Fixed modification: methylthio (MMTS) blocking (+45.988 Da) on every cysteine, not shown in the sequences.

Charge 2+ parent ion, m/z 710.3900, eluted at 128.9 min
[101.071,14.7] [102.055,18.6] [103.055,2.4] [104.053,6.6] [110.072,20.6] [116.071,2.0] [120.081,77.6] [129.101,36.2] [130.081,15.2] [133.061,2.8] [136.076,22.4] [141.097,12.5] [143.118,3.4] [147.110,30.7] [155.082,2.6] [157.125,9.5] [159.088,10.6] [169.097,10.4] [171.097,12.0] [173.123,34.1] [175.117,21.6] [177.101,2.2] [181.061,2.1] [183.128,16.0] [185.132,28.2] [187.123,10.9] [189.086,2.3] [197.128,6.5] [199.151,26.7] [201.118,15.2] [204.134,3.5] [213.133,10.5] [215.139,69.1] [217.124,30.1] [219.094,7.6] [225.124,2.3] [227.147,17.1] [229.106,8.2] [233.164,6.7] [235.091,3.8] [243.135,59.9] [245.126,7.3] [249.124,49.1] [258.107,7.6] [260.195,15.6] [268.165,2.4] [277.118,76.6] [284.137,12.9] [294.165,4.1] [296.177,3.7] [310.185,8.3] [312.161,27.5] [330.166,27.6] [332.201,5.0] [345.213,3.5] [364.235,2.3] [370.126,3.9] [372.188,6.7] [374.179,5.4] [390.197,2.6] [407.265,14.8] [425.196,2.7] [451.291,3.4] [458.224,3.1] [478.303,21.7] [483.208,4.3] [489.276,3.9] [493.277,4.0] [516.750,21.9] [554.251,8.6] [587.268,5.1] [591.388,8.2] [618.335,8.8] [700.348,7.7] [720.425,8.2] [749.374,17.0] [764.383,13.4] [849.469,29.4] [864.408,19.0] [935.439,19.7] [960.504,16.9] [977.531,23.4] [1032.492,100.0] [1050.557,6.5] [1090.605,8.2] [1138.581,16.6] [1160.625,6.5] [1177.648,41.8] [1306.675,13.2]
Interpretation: IESLQEEIAFLK (prob. 0.99)
Modified residues: none
Elemental formula: C65H106N14O21
Theoretical neutral mass: 1418.7657 Da
Precursor error: -0.2 ppm
Bond coverage: 11 of 11
Neutral mass: 1418.765 Da
Peaks accounted for: 101.07 (imm. Q), 102.06 (imm. E), 120.08 (imm. F), 129.10 (y1-H2O), 147.11 (y1), 215.14 (a2), 225.12 (b2-H2O), 243.14 (b2), 260.20 (y2), 312.16 (b3-H2O), 330.17 (b3), 407.27 (y3), 458.22 (int(ESLQ)), 478.30 (y4), 489.28 (y8++), 591.39 (y5), 700.35 (b6), 720.43 (y6), 849.47 (y7), 960.50 (y8-NH3), 977.53 (y8), 1090.61 (y9), 1160.63 (y10-NH3), 1177.65 (y10), 1306.68 (y11)

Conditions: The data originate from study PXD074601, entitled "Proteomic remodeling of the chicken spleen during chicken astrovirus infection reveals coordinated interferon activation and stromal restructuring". Taxonomy: Gallus gallus. Sample conditions: strain: specific-pathogen-free White Leghorn; material: spleen; time: 4 days post-infection. The proteins were cleaved with trypsin. Note that the instrument was Q Exactive.